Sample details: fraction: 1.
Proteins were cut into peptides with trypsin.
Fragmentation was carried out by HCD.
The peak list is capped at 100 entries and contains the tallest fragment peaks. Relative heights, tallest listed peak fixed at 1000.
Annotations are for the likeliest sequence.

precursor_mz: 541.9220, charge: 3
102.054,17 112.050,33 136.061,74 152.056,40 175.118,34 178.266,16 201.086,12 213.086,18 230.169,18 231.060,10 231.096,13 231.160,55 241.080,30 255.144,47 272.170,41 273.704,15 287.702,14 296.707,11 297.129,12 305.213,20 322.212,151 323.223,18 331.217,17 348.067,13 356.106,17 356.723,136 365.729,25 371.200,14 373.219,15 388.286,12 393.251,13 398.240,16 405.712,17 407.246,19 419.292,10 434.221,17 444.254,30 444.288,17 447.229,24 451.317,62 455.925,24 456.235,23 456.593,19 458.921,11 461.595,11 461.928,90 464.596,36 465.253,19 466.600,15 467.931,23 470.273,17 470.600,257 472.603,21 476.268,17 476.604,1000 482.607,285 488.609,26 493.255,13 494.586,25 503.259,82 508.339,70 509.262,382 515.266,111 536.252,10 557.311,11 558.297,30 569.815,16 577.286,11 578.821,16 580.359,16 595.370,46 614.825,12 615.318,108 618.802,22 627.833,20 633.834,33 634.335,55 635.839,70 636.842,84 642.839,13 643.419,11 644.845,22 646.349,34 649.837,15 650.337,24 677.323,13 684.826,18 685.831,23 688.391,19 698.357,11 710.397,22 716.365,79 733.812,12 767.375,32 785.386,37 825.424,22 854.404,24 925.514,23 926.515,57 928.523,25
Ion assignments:
y1 +R: 175.118
y2 +P: 272.170
y3 +T: 373.219
y5 +GQ: 558.297
y6 +G: 615.318
y7 +T: 716.365
b1++ +[+304.2071]-R: 231.160
b2++ +L: 287.702
b3++ +S[+79.9663]: 371.200
y2-NH3: 255.144
y7-H2O: 698.357
y8-H3PO4: 785.386
b3-H3PO4: 643.419
b3-H3PO4++: 322.212
b4-H3PO4++: 405.712
b5-H3PO4++: 456.235
b8-H3PO4++: 577.286
p-H3PO4+++: 509.262
whole tag: 305.213
Best hit: [+304.2071]-RLS[+79.9663]S[+79.9663]TGGQTPR (very likely)
Molecular formula: C54[13C]7H109N19[15N]2O26P2
Theoretical neutral mass: 1622.7503 Da
Intensity explained: 23%
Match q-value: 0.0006